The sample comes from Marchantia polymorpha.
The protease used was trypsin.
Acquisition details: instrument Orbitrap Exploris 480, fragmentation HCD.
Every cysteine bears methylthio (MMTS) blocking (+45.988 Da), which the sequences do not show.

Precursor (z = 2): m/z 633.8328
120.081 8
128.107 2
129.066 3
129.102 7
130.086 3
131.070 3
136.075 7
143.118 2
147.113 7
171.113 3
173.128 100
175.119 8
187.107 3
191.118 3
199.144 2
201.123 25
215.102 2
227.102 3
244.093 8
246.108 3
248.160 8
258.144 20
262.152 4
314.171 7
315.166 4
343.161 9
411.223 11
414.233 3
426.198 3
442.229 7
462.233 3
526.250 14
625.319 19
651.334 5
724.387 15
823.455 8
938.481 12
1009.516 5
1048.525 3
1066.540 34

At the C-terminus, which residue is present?
K, that is, lysine.

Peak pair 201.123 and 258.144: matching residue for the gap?
The residue matching the gap of 57.021 is glycine (G), residue mass 57.021.

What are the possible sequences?
SLGADVVVDYTK (0.99)

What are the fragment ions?
129.07 (int(GA)), 129.10 (y1-H2O), 130.09 (y1-NH3), 136.08 (imm Y), 143.12 (int(LG-CO)), 147.11 (y1), 171.11 (int(LG)), 173.13 (a2), 187.11 (int(DV-CO)), 199.14 (int(VV)), 201.12 (b2), 215.10 (int(DV)), 244.09 (int(GAD)), 248.16 (y2), 258.14 (b3), 314.17 (int(DVV)), 343.16 (int(GADV)), 411.22 (y3), 426.20 (b5-H2O), 526.25 (y4), 625.32 (y5), 724.39 (y6), 823.46 (y7), 938.48 (y8), 1009.52 (y9), 1048.53 (y10-H2O), 1066.54 (y10)

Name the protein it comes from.
Enoyl reductase (ER) domain-containing protein (AXG93_4620s1650, A0A176VX20), residues 286 to 297.

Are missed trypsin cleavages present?
None present.